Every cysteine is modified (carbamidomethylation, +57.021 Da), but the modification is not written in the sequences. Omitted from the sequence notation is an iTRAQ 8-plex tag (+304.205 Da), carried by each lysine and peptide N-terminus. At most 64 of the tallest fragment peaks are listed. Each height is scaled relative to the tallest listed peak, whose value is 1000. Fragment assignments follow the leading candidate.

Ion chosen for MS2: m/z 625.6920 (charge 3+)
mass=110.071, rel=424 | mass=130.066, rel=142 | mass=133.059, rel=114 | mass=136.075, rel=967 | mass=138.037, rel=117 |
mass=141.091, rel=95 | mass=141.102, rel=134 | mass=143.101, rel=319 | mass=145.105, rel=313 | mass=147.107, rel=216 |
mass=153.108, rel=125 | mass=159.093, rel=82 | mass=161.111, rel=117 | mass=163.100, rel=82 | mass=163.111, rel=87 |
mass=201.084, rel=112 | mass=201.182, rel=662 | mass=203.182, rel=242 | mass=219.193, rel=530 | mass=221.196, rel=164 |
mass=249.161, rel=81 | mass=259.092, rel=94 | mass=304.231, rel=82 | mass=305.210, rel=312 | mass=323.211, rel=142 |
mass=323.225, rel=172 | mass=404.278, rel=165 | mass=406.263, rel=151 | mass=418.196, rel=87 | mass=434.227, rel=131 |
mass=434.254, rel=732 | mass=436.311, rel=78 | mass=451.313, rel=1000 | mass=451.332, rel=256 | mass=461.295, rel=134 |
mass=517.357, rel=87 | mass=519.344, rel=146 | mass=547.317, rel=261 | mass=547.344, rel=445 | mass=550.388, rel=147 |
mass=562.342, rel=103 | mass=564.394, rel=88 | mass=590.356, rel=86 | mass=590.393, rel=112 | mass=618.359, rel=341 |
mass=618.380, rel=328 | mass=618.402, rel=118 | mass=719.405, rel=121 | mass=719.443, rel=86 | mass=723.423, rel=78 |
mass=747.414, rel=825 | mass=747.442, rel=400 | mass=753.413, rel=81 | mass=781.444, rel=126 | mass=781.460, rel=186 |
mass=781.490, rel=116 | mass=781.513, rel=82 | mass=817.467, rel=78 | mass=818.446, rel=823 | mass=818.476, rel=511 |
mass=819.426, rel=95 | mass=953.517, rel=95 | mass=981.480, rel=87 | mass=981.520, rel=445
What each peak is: 451.31 = y1, 136.08 = immonium Y, 747.41 = b4, 818.45 = b5, 434.25 = b1, 981.52 = b6, 547.34 = b2, 618.38 = b3, 305.21 = intact tag, 781.46 = y5, 406.26 = a1, 550.39 = y2, 519.34 = a2, 201.08 = int(AE), 590.39 = a3, 953.52 = a6
Best hit: EIAEAYLGSSVK
Certainty: 99%
Lower-ranked matches: none
Chemical formula: C70[13C]14H139N19[15N]2O26
Precursor mass error: -3.7 ppm
Share of listed intensity explained: 45%
Backbone bonds with an ion: 9 of 11

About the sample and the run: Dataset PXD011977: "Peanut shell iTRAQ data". The biological material was derived from Arachis hypogaea. Conditions of this sample: run type: fraction series; material: shell; extract: high-pH reversed-phase peptide fraction; itraq channels: mixed treatment conditions. Proteins were digested with trypsin. The experiment used TripleTOF 5600 as its mass spectrometer.